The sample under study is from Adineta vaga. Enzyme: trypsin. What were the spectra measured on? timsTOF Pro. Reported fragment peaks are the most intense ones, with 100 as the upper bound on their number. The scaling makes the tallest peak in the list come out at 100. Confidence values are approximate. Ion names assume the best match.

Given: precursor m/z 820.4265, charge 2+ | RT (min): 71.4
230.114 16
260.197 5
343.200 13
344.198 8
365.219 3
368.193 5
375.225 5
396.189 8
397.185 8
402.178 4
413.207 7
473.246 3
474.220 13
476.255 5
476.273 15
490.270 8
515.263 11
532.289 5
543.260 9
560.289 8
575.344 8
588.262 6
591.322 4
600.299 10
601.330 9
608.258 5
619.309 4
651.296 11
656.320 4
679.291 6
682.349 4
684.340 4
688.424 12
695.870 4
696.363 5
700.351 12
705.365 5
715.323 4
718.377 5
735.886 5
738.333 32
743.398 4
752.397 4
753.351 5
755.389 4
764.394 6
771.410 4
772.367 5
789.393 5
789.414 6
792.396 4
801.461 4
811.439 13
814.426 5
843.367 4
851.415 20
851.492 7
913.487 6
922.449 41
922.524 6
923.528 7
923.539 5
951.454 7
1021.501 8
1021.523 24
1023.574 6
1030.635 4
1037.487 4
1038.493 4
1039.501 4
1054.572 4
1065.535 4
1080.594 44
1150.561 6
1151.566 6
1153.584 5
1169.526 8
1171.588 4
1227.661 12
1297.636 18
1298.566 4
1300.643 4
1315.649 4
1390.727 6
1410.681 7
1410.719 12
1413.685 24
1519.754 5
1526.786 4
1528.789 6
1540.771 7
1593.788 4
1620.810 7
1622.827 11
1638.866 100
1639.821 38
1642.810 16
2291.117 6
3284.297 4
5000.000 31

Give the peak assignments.
260.20,y2 +LK
375.23,y3 +D
476.27,y4 +T
575.34,y5 +V
688.42,y6 +L
851.49,y7 +Y
922.52,y8 +A
1023.57,y9 +T
1080.59,y10 +G
1227.66,y11 +F
1526.79,y15
560.29,b6
789.39,b9 +GTA
1065.54,b11 +YL
532.29,y10-NH3²⁺
755.39,y15-NH3²⁺
396.19,b5-NH3
543.26,b6-NH3
700.35,b8-H2O
772.37,b9-NH3
811.44,precursor-H2O²⁺
230.11,internal GTA

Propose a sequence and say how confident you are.
LGAGNFGTAYLVTDLK
Match confidence: 90%

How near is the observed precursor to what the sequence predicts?
Expected m/z 820.4381; deviation -14.2 ppm.

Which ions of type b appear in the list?
b6, b9 and b11.

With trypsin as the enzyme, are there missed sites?
None.